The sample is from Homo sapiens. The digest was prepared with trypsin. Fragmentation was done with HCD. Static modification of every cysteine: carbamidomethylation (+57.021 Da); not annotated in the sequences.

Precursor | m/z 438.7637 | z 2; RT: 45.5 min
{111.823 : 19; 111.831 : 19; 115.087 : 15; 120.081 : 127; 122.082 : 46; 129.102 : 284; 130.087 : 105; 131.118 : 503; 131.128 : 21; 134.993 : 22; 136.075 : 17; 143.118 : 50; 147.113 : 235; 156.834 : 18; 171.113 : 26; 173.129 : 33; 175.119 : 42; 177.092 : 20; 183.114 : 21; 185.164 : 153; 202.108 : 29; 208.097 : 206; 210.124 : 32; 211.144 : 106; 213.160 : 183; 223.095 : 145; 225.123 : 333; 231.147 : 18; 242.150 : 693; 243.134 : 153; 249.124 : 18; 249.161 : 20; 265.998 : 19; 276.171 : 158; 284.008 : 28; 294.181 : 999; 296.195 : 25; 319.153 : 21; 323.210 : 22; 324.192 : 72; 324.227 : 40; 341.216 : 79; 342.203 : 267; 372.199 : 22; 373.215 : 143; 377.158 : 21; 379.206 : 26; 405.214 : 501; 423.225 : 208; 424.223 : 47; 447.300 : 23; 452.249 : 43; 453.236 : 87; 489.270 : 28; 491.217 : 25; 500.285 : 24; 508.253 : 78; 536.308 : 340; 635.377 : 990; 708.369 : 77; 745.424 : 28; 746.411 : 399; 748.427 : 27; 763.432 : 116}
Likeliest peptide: LQVIQ[Deamidated]FK
Certainty: confident, 99%
Modifications: deamidation on Q5; Molecular formula: C42H69N9O11; Calculated monoisotopic mass: 875.5117 Da; Precursor error: +1.4 ppm; Cleavages seen: 6 of 6; From protein: Short-chain specific acyl-CoA dehydrogenase, mitochondrial (ACADS, P16219); Protein positions: 307-313; Precursor neutral mass: 875.513 Da
Annotated peaks: 294.181 y2, 635.377 y5, 242.150 b2, 405.214 y3-H2O, 746.411 y6-NH3, 536.308 y4, 225.123 b2-NH3, 129.102 y1-H2O, 342.203 int(VIQ[Deamidated]), 147.113 y1, 423.225 y3, 213.160 int(VI), 276.171 y2-H2O, 185.164 int(VI-CO), 243.134 int(IQ[Deamidated]), 120.081 immonium F, 763.432 y6, 130.087 y1-NH3, 341.216 b3, 324.192 b3-NH3, 489.270 int(VIQ[Deamidated]F), 323.210 b3-H2O